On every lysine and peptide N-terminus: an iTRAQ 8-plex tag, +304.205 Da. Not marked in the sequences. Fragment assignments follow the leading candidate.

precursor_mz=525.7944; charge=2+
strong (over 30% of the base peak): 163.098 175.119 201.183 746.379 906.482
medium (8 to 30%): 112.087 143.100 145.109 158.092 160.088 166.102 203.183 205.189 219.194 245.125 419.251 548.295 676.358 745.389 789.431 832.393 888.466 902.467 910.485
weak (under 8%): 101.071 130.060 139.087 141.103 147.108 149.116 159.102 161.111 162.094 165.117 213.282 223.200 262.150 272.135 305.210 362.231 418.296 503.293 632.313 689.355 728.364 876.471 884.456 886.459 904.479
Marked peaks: 175.12 -> y1 +R, 262.15 -> y2 +S, 503.29 -> y4 +QI, 689.36 -> y6 +GE, 362.23 -> b1 +G, 419.25 -> b2 +G, 548.30 -> b3 +E, 676.36 -> b4 +Q, 789.43 -> b5 +I, 876.47 -> b6 +S, 158.09 -> y1-17, 245.13 -> y2-17, 101.07 -> Imm-Q, 112.09 -> Imm-R-17, 305.21 -> intact tag
Hits:
1. GGEQISR	50%
2. GGEQLSR	50%
These differ only by I and L, which have the same mass.
Measured neutral mass: 1049.574 Da

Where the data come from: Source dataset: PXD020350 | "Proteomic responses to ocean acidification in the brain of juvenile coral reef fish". The sample comes from Acanthochromis polyacanthus. Sample conditions: material: whole brain; time: juvenile, 5 weeks old; extract: protein, tryptic peptides, SCX fractionated; mixed channels: control and elevated CO2 (short-term, long-term, inter-generational) for sensitive and tolerant parental phenotypes. Digested with trypsin. Spectra were acquired on Q Exactive HF.